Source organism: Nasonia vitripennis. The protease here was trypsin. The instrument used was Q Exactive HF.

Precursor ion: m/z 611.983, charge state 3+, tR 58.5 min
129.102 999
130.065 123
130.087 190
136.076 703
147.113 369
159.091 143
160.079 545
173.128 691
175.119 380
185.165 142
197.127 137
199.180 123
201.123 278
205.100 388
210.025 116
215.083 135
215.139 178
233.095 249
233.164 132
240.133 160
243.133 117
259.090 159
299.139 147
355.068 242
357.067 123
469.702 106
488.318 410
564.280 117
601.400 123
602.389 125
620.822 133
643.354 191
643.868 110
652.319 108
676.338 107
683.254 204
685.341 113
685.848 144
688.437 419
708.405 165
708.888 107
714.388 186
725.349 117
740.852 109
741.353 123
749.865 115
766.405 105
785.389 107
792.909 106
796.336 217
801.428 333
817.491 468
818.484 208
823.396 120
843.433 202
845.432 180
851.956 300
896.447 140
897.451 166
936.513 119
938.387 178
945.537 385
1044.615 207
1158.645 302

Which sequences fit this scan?
* MTADEKNVQESISLLR [0.99]

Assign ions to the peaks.
* 817.491 = y7+
* 688.437 = y6+
* 488.318 = y4+
* 205.100 = a2+
* 945.537 = y8+
* 175.119 = y1+
* 801.428 = y14++
* 1158.645 = y10+
* 851.956 = y15++
* 233.095 = b2+
* 1044.615 = y9+
* 843.433 = y15-NH3++
* 708.405 = y12++
* 215.083 = b2-H2O+
* 601.400 = y5+
* 643.868 = y11++
* 792.909 = y14-NH3++

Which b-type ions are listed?
b2.

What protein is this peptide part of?
Paramyosin (A0A7M7HDN5), residues 303 to 318 (not unique: other genes encoding it, 1).